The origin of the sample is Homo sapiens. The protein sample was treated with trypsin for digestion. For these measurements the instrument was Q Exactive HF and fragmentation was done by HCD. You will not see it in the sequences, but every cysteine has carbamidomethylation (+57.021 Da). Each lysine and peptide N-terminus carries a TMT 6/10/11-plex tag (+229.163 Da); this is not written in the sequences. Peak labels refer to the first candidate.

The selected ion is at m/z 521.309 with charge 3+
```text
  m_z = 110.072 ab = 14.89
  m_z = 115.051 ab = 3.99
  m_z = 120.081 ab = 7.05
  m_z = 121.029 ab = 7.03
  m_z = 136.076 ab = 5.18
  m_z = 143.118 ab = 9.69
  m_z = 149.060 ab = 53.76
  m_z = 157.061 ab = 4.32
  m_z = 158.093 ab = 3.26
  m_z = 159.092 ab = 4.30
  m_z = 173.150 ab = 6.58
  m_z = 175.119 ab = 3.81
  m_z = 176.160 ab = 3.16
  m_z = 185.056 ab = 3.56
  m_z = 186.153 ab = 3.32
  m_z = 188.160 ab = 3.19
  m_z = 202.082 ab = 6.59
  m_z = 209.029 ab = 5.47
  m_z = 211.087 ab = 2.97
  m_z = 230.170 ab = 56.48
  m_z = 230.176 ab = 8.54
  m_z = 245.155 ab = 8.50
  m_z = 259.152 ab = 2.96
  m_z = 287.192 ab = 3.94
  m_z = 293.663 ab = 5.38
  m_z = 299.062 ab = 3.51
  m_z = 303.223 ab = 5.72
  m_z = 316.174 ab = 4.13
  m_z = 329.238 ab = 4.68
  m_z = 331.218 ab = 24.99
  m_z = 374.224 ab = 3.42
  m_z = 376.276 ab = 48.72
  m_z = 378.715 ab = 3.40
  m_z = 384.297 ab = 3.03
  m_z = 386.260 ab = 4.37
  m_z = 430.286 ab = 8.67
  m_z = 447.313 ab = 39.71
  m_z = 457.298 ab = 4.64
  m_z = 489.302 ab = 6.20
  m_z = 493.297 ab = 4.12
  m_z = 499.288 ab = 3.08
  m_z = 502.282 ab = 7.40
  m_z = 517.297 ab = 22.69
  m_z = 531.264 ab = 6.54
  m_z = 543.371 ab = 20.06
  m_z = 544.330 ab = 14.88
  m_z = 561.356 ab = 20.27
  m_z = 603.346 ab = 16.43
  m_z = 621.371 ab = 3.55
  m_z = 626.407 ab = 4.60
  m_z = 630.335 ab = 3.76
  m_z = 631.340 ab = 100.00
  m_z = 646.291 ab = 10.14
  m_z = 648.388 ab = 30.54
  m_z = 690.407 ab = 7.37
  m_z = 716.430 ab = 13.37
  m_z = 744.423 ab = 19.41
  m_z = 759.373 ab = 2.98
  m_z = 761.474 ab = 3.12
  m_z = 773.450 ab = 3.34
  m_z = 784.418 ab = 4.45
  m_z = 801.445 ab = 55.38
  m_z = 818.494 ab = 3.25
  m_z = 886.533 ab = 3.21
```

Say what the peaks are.
376.28  y1 +K
447.31  y2 +A
561.36  y3 +N
648.39  y4 +S
761.47  y5 +L
818.49  y6 +G
331.22  b1 +T
517.30  b2 +W
631.34  b3 +N
744.42  b4 +L
801.45  b5 +G
430.29  y2-NH3
544.33  y3-NH3
499.29  b2-H2O
784.42  b5-NH3
303.22  a1
489.30  a2
603.35  a3
716.43  a4
773.45  a5
202.08  int SN
159.09  imm(W)
230.17  tag ion

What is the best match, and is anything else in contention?
1) TWNLGLSNAK: high

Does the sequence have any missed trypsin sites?
Zero missed sites.